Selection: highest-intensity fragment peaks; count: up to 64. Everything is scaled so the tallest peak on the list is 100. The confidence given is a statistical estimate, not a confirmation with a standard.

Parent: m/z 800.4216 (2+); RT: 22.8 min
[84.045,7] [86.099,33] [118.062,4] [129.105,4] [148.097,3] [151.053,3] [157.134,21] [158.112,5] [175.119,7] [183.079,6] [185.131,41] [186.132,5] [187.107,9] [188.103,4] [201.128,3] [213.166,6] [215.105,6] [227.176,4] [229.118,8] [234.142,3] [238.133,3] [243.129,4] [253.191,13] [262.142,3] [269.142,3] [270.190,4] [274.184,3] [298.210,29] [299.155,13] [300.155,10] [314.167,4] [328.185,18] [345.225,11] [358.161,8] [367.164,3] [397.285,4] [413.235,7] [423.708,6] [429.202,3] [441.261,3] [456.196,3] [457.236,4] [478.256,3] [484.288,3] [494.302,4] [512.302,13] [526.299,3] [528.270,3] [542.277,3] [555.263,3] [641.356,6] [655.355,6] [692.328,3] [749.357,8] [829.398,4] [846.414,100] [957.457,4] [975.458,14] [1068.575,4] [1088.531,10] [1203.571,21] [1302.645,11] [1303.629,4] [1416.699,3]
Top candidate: AILVDLEPGTMDAVR
Certainty: 0.99
Other possibilities: nothing close
Elemental formula: C69H118N18O23S
Matched intensity: 75%
Bonds covered: 11 of 14
Source protein: Tubulin beta chain (LOC410559, A0A7M7MTG4)
Precursor neutral mass: 1598.829 Da
Residues the ladder does not order: A1-I2, T10-D12
Ion assignments: 84.045 imm E-H2O; 86.099 imm L/I; 157.134 a2; 175.119 y1; 185.131 b2; 186.132 b2 iso1; 187.107 internal VD-CO; 201.128 internal DL-CO; 215.105 internal VD; 227.176 internal IL; 229.118 internal DL; 243.129 internal LE; 274.184 y2; 298.210 b3; 328.185 internal LVD; 345.225 y3; 358.161 internal DLE; 397.285 b4; 423.708 y8²⁺; 457.236 internal VDLE; 494.302 b5-H2O; 512.302 b5; 692.328 y6; 749.357 y7; 829.398 y8-NH3; 846.414 y8; 957.457 y9-H2O; 975.458 y9; 1088.531 y10; 1203.571 y11; 1302.645 y12; 1303.629 y12 iso1

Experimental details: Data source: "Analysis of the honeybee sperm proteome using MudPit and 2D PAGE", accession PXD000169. Sampled organism(s): Apis mellifera. Conditions of this sample: material: sperm; time: adult male, 2-3 weeks after emergence; method: MudPIT, strong cation exchange then C18, Agilent QTOF. Digestion protease: trypsin.